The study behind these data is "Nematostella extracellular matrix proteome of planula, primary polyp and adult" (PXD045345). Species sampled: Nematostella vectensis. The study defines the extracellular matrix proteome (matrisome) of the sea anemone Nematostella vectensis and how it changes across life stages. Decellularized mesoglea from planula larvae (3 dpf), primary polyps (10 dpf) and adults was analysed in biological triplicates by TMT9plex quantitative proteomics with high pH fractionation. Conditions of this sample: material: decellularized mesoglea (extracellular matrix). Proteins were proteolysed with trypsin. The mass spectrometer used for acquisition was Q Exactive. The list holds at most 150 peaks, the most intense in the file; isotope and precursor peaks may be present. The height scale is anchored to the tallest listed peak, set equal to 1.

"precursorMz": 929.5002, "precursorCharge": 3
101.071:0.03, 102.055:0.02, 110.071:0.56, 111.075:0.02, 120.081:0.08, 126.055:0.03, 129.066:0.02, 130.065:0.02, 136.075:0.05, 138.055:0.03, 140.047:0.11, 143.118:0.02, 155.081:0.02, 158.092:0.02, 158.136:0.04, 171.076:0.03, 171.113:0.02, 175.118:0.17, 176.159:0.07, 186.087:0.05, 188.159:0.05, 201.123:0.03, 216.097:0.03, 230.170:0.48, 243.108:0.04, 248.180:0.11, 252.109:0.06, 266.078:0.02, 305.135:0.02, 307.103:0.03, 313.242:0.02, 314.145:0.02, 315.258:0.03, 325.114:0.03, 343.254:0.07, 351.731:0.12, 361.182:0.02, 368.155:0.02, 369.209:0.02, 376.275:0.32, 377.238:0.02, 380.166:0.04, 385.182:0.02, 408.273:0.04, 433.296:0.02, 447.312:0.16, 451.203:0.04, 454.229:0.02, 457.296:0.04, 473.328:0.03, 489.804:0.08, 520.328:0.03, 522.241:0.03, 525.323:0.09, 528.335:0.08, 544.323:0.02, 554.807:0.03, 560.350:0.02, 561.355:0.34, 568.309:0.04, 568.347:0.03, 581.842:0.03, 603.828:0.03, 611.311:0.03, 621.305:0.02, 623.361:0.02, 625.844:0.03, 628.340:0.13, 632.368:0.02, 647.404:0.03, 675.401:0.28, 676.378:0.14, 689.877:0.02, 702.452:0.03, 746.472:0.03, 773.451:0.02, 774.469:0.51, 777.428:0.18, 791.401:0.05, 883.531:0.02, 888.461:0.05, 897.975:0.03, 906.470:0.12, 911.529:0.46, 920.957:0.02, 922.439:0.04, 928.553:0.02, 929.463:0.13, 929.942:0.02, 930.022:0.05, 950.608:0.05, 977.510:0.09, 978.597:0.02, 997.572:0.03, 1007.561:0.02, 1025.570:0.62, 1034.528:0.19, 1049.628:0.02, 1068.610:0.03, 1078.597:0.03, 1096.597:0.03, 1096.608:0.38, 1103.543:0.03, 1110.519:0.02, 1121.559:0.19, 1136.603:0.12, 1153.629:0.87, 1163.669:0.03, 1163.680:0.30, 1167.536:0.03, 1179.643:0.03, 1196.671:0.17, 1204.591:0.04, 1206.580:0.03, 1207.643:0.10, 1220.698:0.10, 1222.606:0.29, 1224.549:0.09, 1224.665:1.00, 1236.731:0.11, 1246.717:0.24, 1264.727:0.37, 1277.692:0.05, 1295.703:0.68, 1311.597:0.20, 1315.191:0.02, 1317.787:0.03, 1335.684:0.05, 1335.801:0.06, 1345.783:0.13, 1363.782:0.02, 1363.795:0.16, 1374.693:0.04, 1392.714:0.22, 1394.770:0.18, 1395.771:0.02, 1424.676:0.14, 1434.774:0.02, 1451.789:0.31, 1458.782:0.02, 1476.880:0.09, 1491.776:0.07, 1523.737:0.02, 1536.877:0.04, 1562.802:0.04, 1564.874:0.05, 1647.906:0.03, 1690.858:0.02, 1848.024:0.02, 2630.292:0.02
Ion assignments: 376.275 = y1 +K[TMT6plex], 447.312 = y2 +A, 561.355 = y3 +N, 676.378 = y4 +D, 777.428 = y5 +T, 906.470 = y6 +E, 977.510 = y7 +A, 1034.528 = y8 +G, 1121.559 = y9 +S, 1222.606 = y10 +T, 1335.684 = y11 +I, 1392.714 = y12 +G, 1491.776 = y13 +V, 343.254 = b1 +[TMT6plex]-L, 457.296 = b2 +N, 528.335 = b3 +A, 675.401 = b4 +F, 774.469 = b5 +V, 911.529 = b6 +H, 1025.570 = b7 +N, 1096.608 = b8 +A, 1153.629 = b9 +G, 1224.665 = b10 +A, 1295.703 = b11 +A, 1394.770 = b12 +V, 1451.789 = b13 +G, 1564.874 = b14 +I, 544.323 = y3-NH3, 888.461 = y6-H2O, 1103.543 = y9-H2O, 1204.591 = y10-H2O, 1374.693 = y12-H2O, 1007.561 = b7-H2O, 1078.597 = b8-H2O, 1136.603 = b9-NH3, 568.309 = b9-H2O 2+, 1207.643 = b10-NH3, 603.828 = b10-H2O 2+, 1277.692 = b11-H2O, 1434.774 = b13-NH3, 1647.906 = b15-H2O, 315.258 = a1, 647.404 = a4, 746.472 = a5, 883.531 = a6, 997.572 = a7, 1068.610 = a8, 1196.671 = a10, 1536.877 = a14, 101.071 = internal-AG-CO, 129.066 = internal-AG, 143.118 = internal-AV-CO, 158.092 = internal-NA-CO, 171.113 = internal-AV, 186.087 = internal-NA, 216.097 = internal-SGA, 243.108 = internal-NAG, 252.109 = internal-HN, 314.145 = internal-NAGA, 380.166 = internal-HNAG, 102.055 = Imm-E, 110.071 = Imm-H, 120.081 = Imm-F, 230.170 = tag ion, 111.075 = Imm-H isotope, 1395.771 = b12 isotope
Proposed sequence: [TMT6plex]-LNAFVHNAGAAVGITSGAETDNAK[TMT6plex]
Match confidence: 0.99
Elemental formula: C115[13C]8H198N32[15N]2O39
Calculated monoisotopic mass: 2785.4765 Da
Intensity explained: 69%
Bonds covered: 23 of 23
Protein: Uncharacterized protein (NEMVEDRAFT_v1g180663, A7RPZ3)
Order not shown by the fragments: none